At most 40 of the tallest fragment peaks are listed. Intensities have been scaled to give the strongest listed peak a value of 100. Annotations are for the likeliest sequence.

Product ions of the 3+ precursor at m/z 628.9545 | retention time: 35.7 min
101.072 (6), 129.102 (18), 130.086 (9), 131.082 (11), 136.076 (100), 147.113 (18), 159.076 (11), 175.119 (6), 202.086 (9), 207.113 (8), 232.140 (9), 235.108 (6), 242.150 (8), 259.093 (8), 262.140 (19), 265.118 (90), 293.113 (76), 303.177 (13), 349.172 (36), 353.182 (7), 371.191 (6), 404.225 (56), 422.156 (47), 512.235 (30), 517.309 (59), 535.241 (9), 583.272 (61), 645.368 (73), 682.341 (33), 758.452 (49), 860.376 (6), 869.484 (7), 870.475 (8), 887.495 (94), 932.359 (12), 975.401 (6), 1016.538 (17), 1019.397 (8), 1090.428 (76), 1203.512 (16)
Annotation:
y1 +K	147.11
y2 +D	262.14
y3 +S	349.17
y4 +Y	512.24
y5 +A	583.27
y6 +V	682.34
b2 +AS	159.08
b8	860.38
b9 +D	975.40
b10 +D	1090.43
b11 +L	1203.51
y1-H2O	129.10
y1-NH3	130.09
a2	131.08
Imm-Y	136.08
Peptide call: ASSLRDDDDDLVAYSDK
Confidence in the match: near certain
Other contenders: -
Mods: none
Share of listed intensity explained: 40%
Bonds covered: 10 of 16
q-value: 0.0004
Source protein: Seipin (Seipin, Q9V3X4)
Protein positions: 306-322
Protein's organism: Drosophila melanogaster
Order not shown by the fragments: A1-S2, S3-D8

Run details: The origin of the sample is Drosophila melanogaster. Sample conditions: strain: w1118; material: ovary; genotype: wild type (control); time: 3-5 days old; treatment: Nxf3 immunoprecipitation; extract: anti-Nxf3 immunoprecipitate, on-bead trypsin digest. Peptides were generated by digestion with trypsin. Recorded with HCD fragmentation (instrument: Q Exactive HF).